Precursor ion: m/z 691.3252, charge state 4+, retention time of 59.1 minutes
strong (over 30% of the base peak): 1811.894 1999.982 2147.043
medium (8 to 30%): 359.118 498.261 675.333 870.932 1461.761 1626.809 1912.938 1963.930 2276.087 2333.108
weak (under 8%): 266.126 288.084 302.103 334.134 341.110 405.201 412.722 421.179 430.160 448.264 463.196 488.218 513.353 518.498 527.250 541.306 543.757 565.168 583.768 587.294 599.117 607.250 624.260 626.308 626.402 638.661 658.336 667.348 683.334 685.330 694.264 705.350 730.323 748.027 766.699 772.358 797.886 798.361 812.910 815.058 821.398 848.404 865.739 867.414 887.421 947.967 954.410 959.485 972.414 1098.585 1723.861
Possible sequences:
  ADDGAGEFSTSVTRPSVLC[Propionamide]DGQWHR, probability 0.99
Formula: C116H176N36O41S | Calculated monoisotopic mass: 2761.2514 Da | From protein: Laminin subunit alpha-5 (LAMA5, O15230) | Location: 3583-3607 | Species: Homo sapiens | Order not shown by the fragments: A1-D3, S11-L18, W23-R25
Peak labels:
288.08 internal DDG
302.10 b3
341.11 b4-H2O
359.12 b4
430.16 b5
498.26 y3
626.31 y4
683.33 y5
798.36 y6
887.42 b18-NH3^2+
947.97 y16-H2O^2+
954.41 y7-H2O
972.41 y7
1811.89 y15
1912.94 y16
1999.98 y17
2147.04 y18
2276.09 y19
2333.11 y20

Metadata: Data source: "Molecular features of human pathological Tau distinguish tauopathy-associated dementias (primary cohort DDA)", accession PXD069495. Sample: Homo sapiens. Experimental condition: material: cerebral cortex; clinical group: Alzheimer disease; extract: sarkosyl-insoluble fraction. Peptides were produced with trypsin as the protease. The spectra were recorded on timsTOF Pro.